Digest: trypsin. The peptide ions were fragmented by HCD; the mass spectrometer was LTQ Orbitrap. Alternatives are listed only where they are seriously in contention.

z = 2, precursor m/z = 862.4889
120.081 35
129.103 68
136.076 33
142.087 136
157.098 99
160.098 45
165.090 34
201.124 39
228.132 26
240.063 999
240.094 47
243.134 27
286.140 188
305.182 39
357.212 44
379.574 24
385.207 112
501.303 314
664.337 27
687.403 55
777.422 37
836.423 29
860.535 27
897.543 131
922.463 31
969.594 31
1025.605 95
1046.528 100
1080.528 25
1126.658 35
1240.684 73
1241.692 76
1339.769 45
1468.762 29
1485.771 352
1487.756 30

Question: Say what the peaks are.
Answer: y_3 +GTK = 305.182, y_5 +PV = 501.303, y_7 +SV = 687.403, y_9 +PI = 897.543, y_11 +GA = 1025.605, y_12 +T = 1126.658, y_13 +N = 1240.684, y_14 +V = 1339.769, b_2 +GV = 157.098, b_3 +E = 286.140, b_4 +V = 385.207, a_2 = 129.103, a_4 = 357.212, y_13+i = 1241.692

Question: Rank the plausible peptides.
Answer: GVEVVNTGAPISVPVGTK
Probability correct: 0.99

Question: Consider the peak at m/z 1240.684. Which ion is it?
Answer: m/z 1240.684 is assigned as y_13, that is, the last 13 residues (NTGAPISVPVGTK), charge 1+.